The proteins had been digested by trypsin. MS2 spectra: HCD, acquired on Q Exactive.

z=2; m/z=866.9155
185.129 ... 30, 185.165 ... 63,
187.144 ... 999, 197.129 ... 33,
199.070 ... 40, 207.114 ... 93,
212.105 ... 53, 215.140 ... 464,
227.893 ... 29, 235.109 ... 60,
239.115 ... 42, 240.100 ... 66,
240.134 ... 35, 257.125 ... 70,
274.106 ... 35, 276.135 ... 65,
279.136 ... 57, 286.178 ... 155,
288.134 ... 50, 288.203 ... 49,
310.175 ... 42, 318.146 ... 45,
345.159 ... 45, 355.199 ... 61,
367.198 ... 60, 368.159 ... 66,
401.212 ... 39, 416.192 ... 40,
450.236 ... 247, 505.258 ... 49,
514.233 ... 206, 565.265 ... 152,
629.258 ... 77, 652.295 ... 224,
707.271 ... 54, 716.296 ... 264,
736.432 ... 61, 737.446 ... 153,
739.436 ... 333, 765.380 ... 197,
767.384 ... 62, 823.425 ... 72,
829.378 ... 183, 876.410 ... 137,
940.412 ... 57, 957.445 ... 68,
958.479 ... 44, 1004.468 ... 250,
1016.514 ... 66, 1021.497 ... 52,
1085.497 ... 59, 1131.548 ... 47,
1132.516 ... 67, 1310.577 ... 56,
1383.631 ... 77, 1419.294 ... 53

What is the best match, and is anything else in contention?
- TIASFQQQLSDM(+15.99)GYK: 99%

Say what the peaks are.
310.175  y2
367.198  y3
514.233  y4
629.258  y5
716.296  y6
829.378  y7
957.445  y8
1085.497  y9
215.140  b2
286.178  b3
450.236  y4-CH4SO
565.265  y5-CH4SO
652.295  y6-CH4SO
765.380  y7-CH4SO
940.412  y8-NH3
1021.497  y9-CH4SO
197.129  b2-H2O
355.199  b4-H2O
187.144  a2
185.129  int. IA
207.114  int. SF-CO
235.109  int. SF
257.125  int. QQ
276.135  int. FQ

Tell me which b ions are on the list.
b2 and b3.

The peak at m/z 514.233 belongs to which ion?
m/z 514.233 is y4: the last 4 residues (MGYK), charge 1+.